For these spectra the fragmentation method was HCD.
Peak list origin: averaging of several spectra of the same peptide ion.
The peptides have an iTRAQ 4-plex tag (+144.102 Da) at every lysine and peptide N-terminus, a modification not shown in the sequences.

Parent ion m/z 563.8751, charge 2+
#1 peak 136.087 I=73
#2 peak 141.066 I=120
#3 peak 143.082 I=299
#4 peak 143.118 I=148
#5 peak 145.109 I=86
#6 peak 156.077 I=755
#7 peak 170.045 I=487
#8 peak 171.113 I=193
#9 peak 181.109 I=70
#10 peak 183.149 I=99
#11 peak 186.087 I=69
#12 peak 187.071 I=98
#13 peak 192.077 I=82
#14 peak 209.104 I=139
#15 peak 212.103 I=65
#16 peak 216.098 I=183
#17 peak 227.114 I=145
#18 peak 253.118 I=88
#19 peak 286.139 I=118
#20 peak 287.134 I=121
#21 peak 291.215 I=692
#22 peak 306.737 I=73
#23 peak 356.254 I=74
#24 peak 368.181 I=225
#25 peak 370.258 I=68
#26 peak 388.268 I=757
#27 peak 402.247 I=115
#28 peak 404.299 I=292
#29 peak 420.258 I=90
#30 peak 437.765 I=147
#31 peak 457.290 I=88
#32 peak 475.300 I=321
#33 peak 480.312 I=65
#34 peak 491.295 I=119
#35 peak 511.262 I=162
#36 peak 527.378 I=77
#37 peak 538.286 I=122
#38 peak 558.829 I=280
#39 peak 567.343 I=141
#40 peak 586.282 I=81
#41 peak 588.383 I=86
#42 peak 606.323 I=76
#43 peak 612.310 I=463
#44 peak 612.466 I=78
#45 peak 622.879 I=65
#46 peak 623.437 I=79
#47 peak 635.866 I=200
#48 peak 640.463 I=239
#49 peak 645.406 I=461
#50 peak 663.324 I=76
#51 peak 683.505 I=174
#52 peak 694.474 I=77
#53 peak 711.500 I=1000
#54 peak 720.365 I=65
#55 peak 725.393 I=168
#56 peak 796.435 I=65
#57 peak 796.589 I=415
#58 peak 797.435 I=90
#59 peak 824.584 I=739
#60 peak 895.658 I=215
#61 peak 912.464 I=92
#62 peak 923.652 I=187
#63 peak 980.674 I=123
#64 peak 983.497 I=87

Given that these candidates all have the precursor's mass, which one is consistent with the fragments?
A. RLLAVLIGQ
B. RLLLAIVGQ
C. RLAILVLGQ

RLLLAIVGQ (B).

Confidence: 0.99
Peak annotations:
  145.109 intact tag
  186.087 y2-H2O
  187.071 y2-NH3
  286.139 y3-NH3
  356.254 b5++
  527.378 b3
  612.466 a4
  623.437 b4-NH3
  640.463 b4
  683.505 a5
  694.474 b5-NH3
  711.500 b5
  796.589 a6
  824.584 b6
  895.658 a7
  923.652 b7
  980.674 b8